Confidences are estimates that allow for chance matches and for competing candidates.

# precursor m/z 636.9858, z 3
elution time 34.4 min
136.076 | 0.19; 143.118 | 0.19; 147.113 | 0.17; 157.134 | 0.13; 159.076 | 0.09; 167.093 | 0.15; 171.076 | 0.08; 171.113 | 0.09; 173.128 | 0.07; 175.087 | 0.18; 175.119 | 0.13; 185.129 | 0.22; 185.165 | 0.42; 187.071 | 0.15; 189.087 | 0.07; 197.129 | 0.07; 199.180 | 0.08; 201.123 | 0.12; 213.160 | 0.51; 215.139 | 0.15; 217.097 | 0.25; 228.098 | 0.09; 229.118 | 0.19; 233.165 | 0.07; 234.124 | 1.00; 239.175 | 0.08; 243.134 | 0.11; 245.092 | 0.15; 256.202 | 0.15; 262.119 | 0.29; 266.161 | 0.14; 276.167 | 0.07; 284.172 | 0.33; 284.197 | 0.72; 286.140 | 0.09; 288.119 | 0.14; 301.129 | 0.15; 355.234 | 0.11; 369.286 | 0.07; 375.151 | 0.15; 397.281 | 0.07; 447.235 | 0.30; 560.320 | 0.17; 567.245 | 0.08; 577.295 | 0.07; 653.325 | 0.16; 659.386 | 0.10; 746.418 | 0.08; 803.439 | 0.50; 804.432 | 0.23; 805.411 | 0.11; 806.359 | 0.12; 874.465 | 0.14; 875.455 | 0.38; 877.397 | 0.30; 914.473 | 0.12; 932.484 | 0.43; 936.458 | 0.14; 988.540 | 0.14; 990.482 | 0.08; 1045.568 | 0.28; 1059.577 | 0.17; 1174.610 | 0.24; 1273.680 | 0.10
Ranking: {"NFSTGEVEIEGSVIYHK": "firm, 99%"}
Modified residues: none
Molecular formula: C85H129N21O29
Theoretical neutral mass: 1907.9265 Da
Intensity explained: 41%
Cleavages seen: 12 of 16
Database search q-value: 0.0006
Source protein: Glycosyltransferase 36 (Cthe_0275, A3DC35)
Organism: Acetivibrio thermocellus
Observed mass: 1907.936 Da
Peaks accounted for:
136.076 | 0.19 imm. Y; 143.118 | 0.19 ?; 147.113 | 0.17 y1; 157.134 | 0.13 ?; 159.076 | 0.09 ?; 167.093 | 0.15 ?; 171.076 | 0.08 ?; 171.113 | 0.09 ?; 173.128 | 0.07 ?; 175.087 | 0.18 ?; 175.119 | 0.13 ?; 185.129 | 0.22 ?; 185.165 | 0.42 ?; 187.071 | 0.15 ?; 189.087 | 0.07 ?; 197.129 | 0.07 ?; 199.180 | 0.08 ?; 201.123 | 0.12 ?; 213.160 | 0.51 ?; 215.139 | 0.15 ?; 217.097 | 0.25 ?; 228.098 | 0.09 ?; 229.118 | 0.19 ?; 233.165 | 0.07 ?; 234.124 | 1.00 a2; 239.175 | 0.08 ?; 243.134 | 0.11 ?; 245.092 | 0.15 b2-NH3; 256.202 | 0.15 ?; 262.119 | 0.29 b2; 266.161 | 0.14 y2-H2O; 276.167 | 0.07 ?; 284.172 | 0.33 y2; 284.197 | 0.72 ?; 286.140 | 0.09 int GEV; 288.119 | 0.14 int TGE; 301.129 | 0.15 ?; 355.234 | 0.11 ?; 369.286 | 0.07 ?; 375.151 | 0.15 int STGE; 397.281 | 0.07 ?; 447.235 | 0.30 y3; 560.320 | 0.17 y4; 567.245 | 0.08 ?; 577.295 | 0.07 ?; 653.325 | 0.16 ?; 659.386 | 0.10 y5; 746.418 | 0.08 y6; 803.439 | 0.50 y7; 804.432 | 0.23 ?; 805.411 | 0.11 ?; 806.359 | 0.12 ?; 874.465 | 0.14 ?; 875.455 | 0.38 ?; 877.397 | 0.30 ?; 914.473 | 0.12 y8-H2O; 932.484 | 0.43 y8; 936.458 | 0.14 ?; 988.540 | 0.14 ?; 990.482 | 0.08 ?; 1045.568 | 0.28 y9; 1059.577 | 0.17 ?; 1174.610 | 0.24 y10; 1273.680 | 0.10 y11

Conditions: Conditions of this sample: organism: SEM1b microbial consortium (Ruminiclostridium thermocellum, Coprothermobacter proteolyticus, Methanothermobacter thermautotrophicus and others); material: cells from culture; medium: spruce cellulose medium; time: 23 h. Proteolysis: trypsin. Data were collected with HCD fragmentation on Q Exactive.